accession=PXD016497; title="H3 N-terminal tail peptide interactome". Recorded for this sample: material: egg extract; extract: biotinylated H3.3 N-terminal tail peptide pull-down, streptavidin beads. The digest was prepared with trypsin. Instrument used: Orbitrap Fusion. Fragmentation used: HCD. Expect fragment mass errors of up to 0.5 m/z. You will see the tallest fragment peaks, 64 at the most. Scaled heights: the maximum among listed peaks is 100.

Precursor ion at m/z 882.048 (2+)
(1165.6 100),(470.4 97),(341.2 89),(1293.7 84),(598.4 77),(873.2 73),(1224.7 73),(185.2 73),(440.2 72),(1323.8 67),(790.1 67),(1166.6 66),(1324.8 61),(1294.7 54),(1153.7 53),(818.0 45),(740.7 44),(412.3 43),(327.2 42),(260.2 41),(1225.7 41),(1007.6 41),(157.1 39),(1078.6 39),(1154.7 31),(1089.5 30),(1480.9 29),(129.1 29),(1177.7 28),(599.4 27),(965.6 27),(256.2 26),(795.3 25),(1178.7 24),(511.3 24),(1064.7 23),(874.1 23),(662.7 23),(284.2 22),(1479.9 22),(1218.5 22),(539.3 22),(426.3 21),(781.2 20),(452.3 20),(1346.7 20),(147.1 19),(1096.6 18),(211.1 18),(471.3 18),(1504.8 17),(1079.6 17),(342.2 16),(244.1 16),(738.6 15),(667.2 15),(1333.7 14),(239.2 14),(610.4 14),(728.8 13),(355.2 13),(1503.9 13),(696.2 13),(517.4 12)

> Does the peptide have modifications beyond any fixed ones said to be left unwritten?
No modifications to list.

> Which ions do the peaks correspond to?
147.1 [y(1)], 260.2 [y(2)], 470.4 [y(4)], 598.4 [y(5)], 1096.6 [y(10)], 1153.7 [y(11)], 1224.7 [y(12)], 1323.8 [y(13)], 662.7 [y(13)²⁺], 1479.9 [y(15)], 740.7 [y(15)²⁺], 790.1 [y(16)²⁺], 185.2 [b(2)], 284.2 [b(3)], 341.2 [b(4)], 440.2 [b(5)], 539.3 [b(6)], 610.4 [b(7)], 1165.6 [b(13)], 1293.7 [b(14)], 1503.9 [b(16)], 129.1 [y(1)-H2O], 355.2 [y(3)-H2O], 452.3 [y(4)-H2O], 965.6 [y(8)-NH3], 157.1 [a(2)], 256.2 [a(3)], 412.3 [a(5)], 511.3 [a(6) or y(9)-H2O²⁺], 873.2 [p-H2O²⁺], 471.3 [y(4) 13C], 599.4 [y(5) 13C], 1154.7 [y(11) 13C], 1166.6 [b(13) 13C], 1225.7 [y(12) 13C], 1294.7 [b(14) 13C], 1324.8 [y(13) 13C]

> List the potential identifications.
AIVGVVAGGGRIDKPILK
Reliability: 99%
Competing matches: -